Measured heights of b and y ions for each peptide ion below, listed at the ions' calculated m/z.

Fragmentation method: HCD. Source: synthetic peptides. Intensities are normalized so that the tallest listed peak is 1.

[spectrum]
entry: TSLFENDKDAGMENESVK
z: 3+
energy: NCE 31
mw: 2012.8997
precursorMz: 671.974
# m/z|Intensity|annotation
147.1128|0.235|y1
189.0870|0.418|b2
246.1812|0.102|y2
302.1711|0.090|b3
333.2133|0.159|y3
418.6945|0.023|y7(2+)
447.2053|0.017|y8(2+)
449.2395|0.019|b4
462.2558|0.065|y4
576.2988|0.171|y5
604.2848|0.130|y11(2+)
661.7983|0.063|y12(2+)
705.3414|0.271|y6
718.8198|0.322|y13(2+)
719.8114|0.023|b13(2+)
783.3411|0.447|y14(2+)
836.3818|0.111|y7
856.8752|1.000|y15(2+)
893.4033|0.376|y8
913.4173|0.549|y16(2+)
956.9333|0.180|y17(2+)
964.4404|0.263|y9
1050.4739|0.030|b9
1079.4674|0.322|y10
1121.5110|0.017|b10
1178.5323|0.032|b11
1207.5624|0.098|y11
1322.5892|0.042|y12
1436.6322|0.057|y13

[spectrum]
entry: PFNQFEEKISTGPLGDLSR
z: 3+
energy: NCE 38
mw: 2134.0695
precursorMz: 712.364
# m/z|Intensity|annotation
175.1190|0.679|y1
245.1284|0.468|b2
262.1510|0.132|y2
359.1714|0.188|b3
375.2350|0.665|y3
379.2138|0.113|y7(2+)
487.2299|0.165|b4
547.2834|0.477|y5
634.2984|0.091|b5
660.3675|0.181|y6
738.3619|0.118|b13(2+)
757.4203|0.482|y7
814.4418|0.662|y8
892.3835|0.083|b7
915.4894|0.382|y9
1002.5214|1.000|y10
1115.6055|0.391|y11

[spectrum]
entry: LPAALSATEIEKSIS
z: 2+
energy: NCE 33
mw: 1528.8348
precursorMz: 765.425
# m/z|Intensity|annotation
106.0499|0.011|y1
211.1441|0.375|b2
219.1339|0.070|y2
282.1812|0.384|b3
306.1660|0.024|y3
353.2183|1.000|b4
434.2609|0.309|y4
466.3024|0.260|b5
553.3344|0.099|b6
563.3035|0.180|y5
612.8453|0.035|b12(2+)
624.3715|0.062|b7
656.3614|0.303|b13(2+)
676.3876|0.096|y6
708.8827|0.192|y14(2+)
712.9034|0.045|b14(2+)
725.4192|0.042|b8
805.4302|0.073|y7
854.4618|0.296|b9
906.4778|0.149|y8
967.5459|0.099|b10
977.5150|0.138|y9
1064.5470|0.336|y10
1096.5885|0.141|b11
1177.6311|0.154|y11
1248.6682|0.109|y12
1311.7155|0.049|b13
1319.7053|0.138|y13
1416.7581|0.036|y14

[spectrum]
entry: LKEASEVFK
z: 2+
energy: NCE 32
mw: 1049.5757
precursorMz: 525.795
# m/z|Intensity|annotation
147.1128|0.114|y1
242.1863|0.199|b2
294.1812|0.205|y2
371.2289|0.097|b3
379.2082|0.002|b7(2+)
393.2496|0.079|y3
405.2056|0.003|y7(2+)
442.2660|0.011|b4
469.2531|0.550|y8(2+)
522.2922|0.025|y4
529.2980|0.005|b5
609.3243|0.094|y5
658.3406|0.018|b6
680.3614|0.266|y6
757.4091|0.034|b7
809.4039|1.000|y7
904.4775|0.017|b8
937.4989|0.073|y8

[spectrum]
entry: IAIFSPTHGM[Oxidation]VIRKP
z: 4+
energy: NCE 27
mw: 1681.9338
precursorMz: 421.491
# m/z|Intensity|annotation
116.0706|0.097|y1
185.1284|0.375|b2
244.1656|0.017|y2
298.2125|0.015|b3
318.5165|0.014|y8(3+)
352.1991|0.013|y9(3+)
384.5500|0.127|y10(3+)
400.2667|0.036|y3
408.7416|0.016|y7(2+)
413.5606|0.074|y11(3+)
445.2809|0.045|b4
462.5835|0.050|y12(3+)
477.2711|0.152|y8(2+)
500.2781|0.025|y13(3+)
513.3508|0.030|y4
527.7949|0.101|y9(2+)
576.3214|0.633|y10(2+)
612.4191|0.012|y5
619.8373|0.838|y11(2+)
693.3715|1.000|y12(2+)
749.9136|0.011|y13(2+)
759.4545|0.015|y6
816.4760|0.075|y7
953.5349|0.019|y8
1054.5826|0.014|y9

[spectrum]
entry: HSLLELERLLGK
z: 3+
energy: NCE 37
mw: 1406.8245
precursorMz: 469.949
# m/z|Intensity|annotation
147.1128|0.406|y1
204.1343|0.574|y2
225.0982|1.000|b2
293.7054|0.030|y5(2+)
317.2183|0.121|y3
338.1823|0.410|b3
414.7687|0.102|y7(2+)
430.3024|0.069|y4
451.2664|0.438|b4
479.2900|0.069|y8(2+)
489.7720|0.554|b8(2+)
535.8320|0.143|y9(2+)
546.3140|0.224|b9(2+)
580.3090|0.217|b5
586.4035|0.188|y5
592.3741|0.053|y10(2+)
602.8561|0.051|b10(2+)
631.3668|0.137|b11(2+)
635.8901|0.089|y11(2+)
693.3930|0.063|b6
715.4461|0.423|y6
822.4356|0.036|b7
828.5302|0.558|y7
957.5728|0.628|y8
1070.6569|0.371|y9

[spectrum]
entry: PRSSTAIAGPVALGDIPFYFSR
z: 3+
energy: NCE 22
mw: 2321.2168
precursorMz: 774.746
# m/z|Intensity|annotation
175.1190|0.013|y1
262.1510|0.053|y2
392.7192|0.016|b8(2+)
408.7056|0.242|y6(2+)
421.2299|0.053|b9(2+)
428.2252|0.009|b4
465.2476|0.045|y7(2+)
469.7563|0.079|b10(2+)
519.2905|0.396|b11(2+)
554.8091|0.927|b12(2+)
572.2827|0.033|y4
600.3100|0.035|b6
607.8138|0.061|y10(2+)
611.3511|0.543|b13(2+)
639.8619|0.165|b14(2+)
643.3324|0.049|y11(2+)
697.3754|0.729|b15(2+)
713.3940|0.131|b7
719.3511|0.024|y5
741.3930|0.116|y13(2+)
753.9174|0.659|b16(2+)
769.9037|0.087|y14(2+)
784.4312|0.141|b8
805.4223|0.023|y15(2+)
816.4039|1.000|y6
841.4526|0.167|b9
875.9780|0.026|b18(2+)
897.4828|0.024|y17(2+)
929.4880|0.120|y7
957.5096|0.029|b19(2+)
1031.0438|0.030|b20(2+)
1037.5739|0.073|b11
1044.5149|0.191|y8
1101.5364|0.693|y9
1108.6110|0.118|b12
1214.6205|0.194|y10
1285.6576|0.101|y11
1384.7260|0.014|y12
1393.7434|0.045|b15
1481.7787|0.011|y13
1506.8275|0.050|b16

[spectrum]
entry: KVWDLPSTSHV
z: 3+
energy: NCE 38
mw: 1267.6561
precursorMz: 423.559
# m/z|Intensity|annotation
118.0863|0.105|y1
228.1707|0.098|b2
255.1452|1.000|y2
314.1585|0.113|y6(2+)
342.1772|0.285|y3
414.2500|0.218|b3
443.2249|0.186|y4
529.2769|0.586|b4
530.2569|0.512|y5
627.3097|0.192|y6
642.3610|0.145|b5

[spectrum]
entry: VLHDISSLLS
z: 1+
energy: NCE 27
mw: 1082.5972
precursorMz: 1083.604
# m/z|Intensity|annotation
350.2187|0.201|b3
465.2456|0.445|b4
578.3297|0.540|b5
665.3617|0.299|b6
734.3931|0.280|y7
752.3937|0.303|b7
865.4778|0.826|b8
871.4520|0.192|y8
978.5618|1.000|b9

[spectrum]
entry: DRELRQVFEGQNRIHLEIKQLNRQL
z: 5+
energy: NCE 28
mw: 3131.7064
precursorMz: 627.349
# m/z|Intensity|annotation
132.1019|0.159|y1
335.6852|0.036|b5(2+)
401.1779|0.054|b3
450.2747|0.114|y7(2+)
502.3035|0.034|y12(3+)
506.8167|0.238|y8(2+)
530.3045|0.174|y4
643.3886|0.305|y5
654.0448|0.058|y16(3+)
664.6889|0.056|b16(3+)
707.7031|1.000|b17(3+)
745.3978|0.478|b18(3+)
746.0818|0.319|y18(3+)
771.4471|0.402|y6
788.0961|0.265|b19(3+)
899.5421|0.085|y7

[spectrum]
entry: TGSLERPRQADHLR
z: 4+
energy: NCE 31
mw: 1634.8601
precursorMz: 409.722
# m/z|Intensity|annotation
159.0764|0.029|b2
175.1190|0.068|y1
213.1346|0.022|y3(2+)
288.2030|0.029|y2
383.5514|0.029|y9(3+)
425.2619|0.071|y3
464.2603|0.015|y11(3+)
493.2709|0.258|y12(3+)
496.7729|0.034|y8(2+)
512.2781|1.000|y13(3+)
513.2780|0.070|b9(2+)

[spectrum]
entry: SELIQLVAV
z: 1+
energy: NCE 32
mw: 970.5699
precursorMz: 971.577
# m/z|Intensity|annotation
217.0819|0.332|b2
330.1660|1.000|b3
443.2500|0.361|b4
571.3086|0.470|b5
684.3926|0.419|b6